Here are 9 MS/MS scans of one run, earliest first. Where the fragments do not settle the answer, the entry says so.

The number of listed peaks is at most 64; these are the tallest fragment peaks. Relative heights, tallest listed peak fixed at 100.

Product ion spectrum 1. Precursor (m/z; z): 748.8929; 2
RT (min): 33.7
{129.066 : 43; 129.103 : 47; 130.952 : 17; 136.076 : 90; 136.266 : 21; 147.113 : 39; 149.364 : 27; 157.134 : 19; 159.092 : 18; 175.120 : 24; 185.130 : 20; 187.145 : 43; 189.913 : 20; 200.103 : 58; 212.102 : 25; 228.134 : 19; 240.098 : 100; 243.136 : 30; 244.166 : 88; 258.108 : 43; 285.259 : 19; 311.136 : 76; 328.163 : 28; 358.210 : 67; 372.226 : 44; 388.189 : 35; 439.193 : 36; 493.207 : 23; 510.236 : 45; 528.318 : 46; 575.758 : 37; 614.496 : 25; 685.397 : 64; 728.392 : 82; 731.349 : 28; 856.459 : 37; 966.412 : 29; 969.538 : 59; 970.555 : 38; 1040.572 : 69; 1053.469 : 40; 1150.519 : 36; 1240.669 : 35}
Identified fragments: 147.113 y1; 244.166 y2; 358.210 y3; 528.318 y5; 728.392 y7; 856.459 y8; 969.538 y9; 1040.572 y10; 258.108 b2; 129.103 y1-H2O; 240.098 b2-H2O; 311.136 b3-H2O; 439.193 b4-H2O; 510.236 b5-H2O; 157.134 int. AL-CO; 185.130 int. AL; 200.103 int. QA; 212.102 int. NP; 228.134 int. IN; 328.163 int. QAQ
Suggested sequence: EQAQALQAEGINPK - 0.99
Molecular formula: C63H105N19O23; Theoretical neutral mass: 1495.7631 Da; Bonds covered: 9 of 13; Neutral mass: 1495.771 Da; Residues whose order the peaks leave open: E1-Q2, A3-Q4, A8-E9, G10-I11

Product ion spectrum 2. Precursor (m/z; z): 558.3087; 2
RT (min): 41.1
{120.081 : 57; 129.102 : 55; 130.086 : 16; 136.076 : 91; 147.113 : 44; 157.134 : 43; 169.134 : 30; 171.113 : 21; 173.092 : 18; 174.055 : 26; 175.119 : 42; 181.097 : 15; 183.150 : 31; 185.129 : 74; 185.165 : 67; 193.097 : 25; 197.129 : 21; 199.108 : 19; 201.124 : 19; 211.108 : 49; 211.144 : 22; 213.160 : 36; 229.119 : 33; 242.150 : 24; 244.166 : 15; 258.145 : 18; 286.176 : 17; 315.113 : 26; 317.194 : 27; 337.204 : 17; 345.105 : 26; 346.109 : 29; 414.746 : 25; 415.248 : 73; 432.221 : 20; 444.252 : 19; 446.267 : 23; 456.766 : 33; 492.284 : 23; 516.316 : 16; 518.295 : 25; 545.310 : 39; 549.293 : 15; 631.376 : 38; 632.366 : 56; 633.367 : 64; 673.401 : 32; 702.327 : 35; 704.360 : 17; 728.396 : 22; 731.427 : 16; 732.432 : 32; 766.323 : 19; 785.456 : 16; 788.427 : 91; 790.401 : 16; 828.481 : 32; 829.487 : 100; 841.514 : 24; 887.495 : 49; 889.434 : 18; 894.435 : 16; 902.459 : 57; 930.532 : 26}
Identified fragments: 175.119 y1; 317.194 y3; 432.221 y4; 545.310 y5; 673.401 y6; 337.204 y6 2+; 788.427 y7; 887.495 y8; 444.252 y8 2+; 229.119 b2; 211.108 b2-H2O; 201.124 a2
Suggested sequence: (ac)-SVVDKLDAAR - 0.98
Molecular formula: C47H82N14O17; Theoretical neutral mass: 1114.5982 Da; Bonds covered: 7 of 9; Neutral mass: 1114.603 Da; Residues whose order the peaks leave open: S1-V2

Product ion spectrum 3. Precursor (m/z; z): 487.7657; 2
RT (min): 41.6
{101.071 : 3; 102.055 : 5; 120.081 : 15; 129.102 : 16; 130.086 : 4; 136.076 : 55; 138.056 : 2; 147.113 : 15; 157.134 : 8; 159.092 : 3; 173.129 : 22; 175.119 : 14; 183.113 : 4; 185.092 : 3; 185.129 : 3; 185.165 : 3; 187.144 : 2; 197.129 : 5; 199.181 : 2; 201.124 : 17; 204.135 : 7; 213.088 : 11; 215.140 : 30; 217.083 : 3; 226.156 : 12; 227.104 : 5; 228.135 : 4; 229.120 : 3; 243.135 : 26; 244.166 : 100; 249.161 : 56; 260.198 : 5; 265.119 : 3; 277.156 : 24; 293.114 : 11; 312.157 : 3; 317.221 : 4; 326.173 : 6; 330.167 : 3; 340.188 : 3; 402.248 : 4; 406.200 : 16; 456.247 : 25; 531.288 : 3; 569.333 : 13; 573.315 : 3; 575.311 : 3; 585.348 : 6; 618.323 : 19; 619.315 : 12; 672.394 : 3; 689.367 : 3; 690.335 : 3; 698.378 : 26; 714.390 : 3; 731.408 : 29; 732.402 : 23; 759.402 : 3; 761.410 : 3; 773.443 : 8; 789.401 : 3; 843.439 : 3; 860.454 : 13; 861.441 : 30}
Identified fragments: 147.113 y1; 244.166 y2; 456.247 y4; 569.333 y5; 698.378 y6; 861.441 y7; 277.156 b2; 406.200 b3; 129.102 y1-H2O; 130.086 y1-NH3; 226.156 y2-H2O; 249.161 a2; 185.092 int. PD-CO; 213.088 int. PD; 215.140 int. EL-CO; 243.135 int. EL; 265.119 int. YE-CO; 293.114 int. YE; 326.173 int. LPD; 340.188 int. ELP; 102.055 imm(E); 136.076 imm(Y)
Suggested sequence: LYELPDPK - 0.95
Molecular formula: C46H71N9O14; Theoretical neutral mass: 973.5120 Da; Bonds covered: 6 of 7; Neutral mass: 973.517 Da; Residues whose order the peaks leave open: P5-D6

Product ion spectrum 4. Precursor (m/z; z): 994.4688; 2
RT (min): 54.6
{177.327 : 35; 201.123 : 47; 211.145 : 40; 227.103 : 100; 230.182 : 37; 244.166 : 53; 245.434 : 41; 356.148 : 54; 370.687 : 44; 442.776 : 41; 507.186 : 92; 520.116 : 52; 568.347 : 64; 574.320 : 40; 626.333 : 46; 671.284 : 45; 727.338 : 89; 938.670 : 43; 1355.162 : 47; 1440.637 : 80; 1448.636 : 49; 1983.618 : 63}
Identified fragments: no ion series assigned
Suggested sequence: unidentified
Neutral mass: 1986.923 Da

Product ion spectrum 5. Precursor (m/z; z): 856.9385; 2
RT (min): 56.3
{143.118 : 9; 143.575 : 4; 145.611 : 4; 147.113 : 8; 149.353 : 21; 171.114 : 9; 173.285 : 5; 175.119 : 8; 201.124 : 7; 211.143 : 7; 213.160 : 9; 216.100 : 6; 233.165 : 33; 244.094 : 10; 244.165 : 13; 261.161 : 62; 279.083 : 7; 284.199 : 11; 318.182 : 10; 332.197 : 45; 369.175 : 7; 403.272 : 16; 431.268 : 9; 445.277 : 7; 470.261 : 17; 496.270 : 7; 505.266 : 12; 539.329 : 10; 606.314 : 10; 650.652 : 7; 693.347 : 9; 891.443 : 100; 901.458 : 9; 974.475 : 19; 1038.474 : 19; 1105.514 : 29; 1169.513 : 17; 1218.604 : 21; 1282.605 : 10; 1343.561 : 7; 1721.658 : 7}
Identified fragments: 147.113 y1; 505.266 y4; 606.314 y5; 891.443 y8; 1038.474 y9; 1169.513 y10; 1282.605 y11; 261.161 b2; 332.197 b3; 431.268 b4; 974.475 y9-CH4SO; 1218.604 y11-CH4SO; 901.458 b8-H2O; 233.165 a2; 403.272 a4; 143.118 int. AV-CO; 171.114 int. AV; 213.160 int. VL; 279.083 int. MM(ox); 284.199 int. AVL; 318.182 int. FAV
Suggested sequence: LFAVLMM(ox)PSTTTEQK - 0.95
Molecular formula: C75H125N17O24S2; Theoretical neutral mass: 1711.8525 Da; Bonds covered: 9 of 14; Neutral mass: 1711.862 Da; Residues whose order the peaks leave open: L1-F2, P8-T10, T12-Q14

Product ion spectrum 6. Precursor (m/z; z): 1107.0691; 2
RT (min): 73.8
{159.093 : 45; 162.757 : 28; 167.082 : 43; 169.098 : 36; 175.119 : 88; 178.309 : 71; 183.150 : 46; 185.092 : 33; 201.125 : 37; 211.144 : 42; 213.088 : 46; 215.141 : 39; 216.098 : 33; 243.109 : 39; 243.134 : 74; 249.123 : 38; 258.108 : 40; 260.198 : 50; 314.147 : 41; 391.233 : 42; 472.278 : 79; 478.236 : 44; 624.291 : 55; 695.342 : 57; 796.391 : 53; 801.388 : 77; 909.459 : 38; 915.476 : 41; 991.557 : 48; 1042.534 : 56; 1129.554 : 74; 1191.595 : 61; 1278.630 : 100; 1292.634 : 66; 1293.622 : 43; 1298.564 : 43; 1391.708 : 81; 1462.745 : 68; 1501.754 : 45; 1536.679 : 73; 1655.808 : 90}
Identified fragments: no ion series assigned
Suggested sequence: unidentified
Neutral mass: 2212.124 Da

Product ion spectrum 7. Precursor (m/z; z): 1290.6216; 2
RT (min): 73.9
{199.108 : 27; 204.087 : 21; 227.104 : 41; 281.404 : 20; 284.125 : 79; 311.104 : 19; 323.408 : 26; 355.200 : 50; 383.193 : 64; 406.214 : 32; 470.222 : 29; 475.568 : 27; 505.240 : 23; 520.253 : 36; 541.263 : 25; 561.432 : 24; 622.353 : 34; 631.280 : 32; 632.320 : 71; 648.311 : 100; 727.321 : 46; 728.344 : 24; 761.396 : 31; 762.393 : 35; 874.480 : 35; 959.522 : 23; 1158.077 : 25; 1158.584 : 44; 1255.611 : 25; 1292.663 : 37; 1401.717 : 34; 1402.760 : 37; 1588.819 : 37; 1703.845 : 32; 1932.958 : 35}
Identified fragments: no ion series assigned
Suggested sequence: unknown
Neutral mass: 2579.229 Da

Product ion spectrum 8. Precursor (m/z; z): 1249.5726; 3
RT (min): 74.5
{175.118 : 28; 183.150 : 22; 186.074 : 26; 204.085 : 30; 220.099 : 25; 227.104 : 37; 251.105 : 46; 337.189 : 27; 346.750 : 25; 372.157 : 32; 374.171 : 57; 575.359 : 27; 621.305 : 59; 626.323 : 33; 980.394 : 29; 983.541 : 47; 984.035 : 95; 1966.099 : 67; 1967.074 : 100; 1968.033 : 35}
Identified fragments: no ion series assigned
Suggested sequence: not identified
Neutral mass: 3745.696 Da

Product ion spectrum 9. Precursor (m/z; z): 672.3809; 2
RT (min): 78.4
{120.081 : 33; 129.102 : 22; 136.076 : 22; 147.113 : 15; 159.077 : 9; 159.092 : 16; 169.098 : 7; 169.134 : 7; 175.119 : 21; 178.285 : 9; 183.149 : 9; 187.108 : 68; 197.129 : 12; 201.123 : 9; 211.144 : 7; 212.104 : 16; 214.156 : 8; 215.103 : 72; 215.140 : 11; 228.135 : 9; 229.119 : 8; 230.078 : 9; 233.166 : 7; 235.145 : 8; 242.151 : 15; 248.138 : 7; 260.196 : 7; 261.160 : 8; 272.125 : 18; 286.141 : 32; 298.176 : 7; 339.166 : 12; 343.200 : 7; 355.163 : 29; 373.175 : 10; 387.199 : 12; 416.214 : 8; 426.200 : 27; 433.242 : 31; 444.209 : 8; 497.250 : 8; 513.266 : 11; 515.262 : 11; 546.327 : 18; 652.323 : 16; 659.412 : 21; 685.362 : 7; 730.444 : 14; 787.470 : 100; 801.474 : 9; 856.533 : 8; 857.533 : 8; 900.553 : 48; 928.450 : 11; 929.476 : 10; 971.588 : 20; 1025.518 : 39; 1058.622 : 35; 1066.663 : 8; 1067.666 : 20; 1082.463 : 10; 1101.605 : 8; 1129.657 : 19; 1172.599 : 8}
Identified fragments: 147.113 y1; 433.242 y4; 546.327 y5; 659.412 y6; 730.444 y7; 787.470 y8; 900.553 y9; 971.588 y10; 1058.622 y11; 1129.657 y12; 215.103 b2; 286.141 b3; 373.175 b4; 444.209 b5; 129.102 y1-H2O; 416.214 y4-NH3; 355.163 b4-H2O; 426.200 b5-H2O; 187.108 a2; 159.077 int. AS; 228.135 int. IN; 242.151 int. ALG; 343.200 int. ASAL
Suggested sequence: DVASALGALINATK - 0.99
Molecular formula: C58H102N16O20; Theoretical neutral mass: 1342.7456 Da; Bonds covered: 10 of 13; Neutral mass: 1342.747 Da; Residues whose order the peaks leave open: D1-V2, N11-T13

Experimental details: Protease: trypsin. Instrument = Orbitrap Fusion Lumos.